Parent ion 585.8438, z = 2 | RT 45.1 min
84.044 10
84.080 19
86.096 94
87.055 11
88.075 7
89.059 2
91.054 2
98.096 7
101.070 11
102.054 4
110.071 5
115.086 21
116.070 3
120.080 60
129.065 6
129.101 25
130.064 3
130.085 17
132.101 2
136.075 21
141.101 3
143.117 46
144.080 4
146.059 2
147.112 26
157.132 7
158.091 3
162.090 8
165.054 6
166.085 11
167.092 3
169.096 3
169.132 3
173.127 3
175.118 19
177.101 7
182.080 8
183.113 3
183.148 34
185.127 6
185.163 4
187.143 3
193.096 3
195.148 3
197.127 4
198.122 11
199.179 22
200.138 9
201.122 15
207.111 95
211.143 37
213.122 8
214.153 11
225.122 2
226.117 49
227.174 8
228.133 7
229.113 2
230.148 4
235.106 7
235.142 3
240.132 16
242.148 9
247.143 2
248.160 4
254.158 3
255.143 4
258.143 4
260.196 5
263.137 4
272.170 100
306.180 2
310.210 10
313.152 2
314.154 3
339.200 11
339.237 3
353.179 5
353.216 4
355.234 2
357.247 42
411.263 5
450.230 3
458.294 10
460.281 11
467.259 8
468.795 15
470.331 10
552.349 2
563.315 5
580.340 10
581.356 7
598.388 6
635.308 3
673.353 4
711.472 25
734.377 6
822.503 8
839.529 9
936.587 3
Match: SFPQIQLPLK, good, 90%
Elemental formula: C56H91N13O14
Monoisotopic mass: 1169.6808 Da
Error: -6.7 ppm
Bonds covered: 8 of 9
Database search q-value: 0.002
Stretches of unproven order: S1-F2
Peaks accounted for: 84.04 -> imm(Q-NH3), 84.08 -> imm(K-NH3), 86.10 -> imm(L/I), 101.07 -> imm(Q), 120.08 -> imm(F), 129.10 -> y1-H2O, 130.09 -> y1-NH3, 147.11 -> y1, 207.11 -> a2, 235.11 -> b2, 260.20 -> y2, 339.20 -> internal-PQI, 339.24 -> y3-H2O, 355.23 -> internal-IQL, 357.25 -> y3, 460.28 -> y8-NH3^2, 467.26 -> internal-PQIQ, 468.80 -> y8^2, 470.33 -> y4, 580.34 -> internal-PQIQL, 581.36 -> y5-NH3, 598.39 -> y5, 711.47 -> y6, 822.50 -> y7-NH3, 839.53 -> y7, 936.59 -> y8

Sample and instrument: Protein cleavage by trypsin. Fragmented using HCD.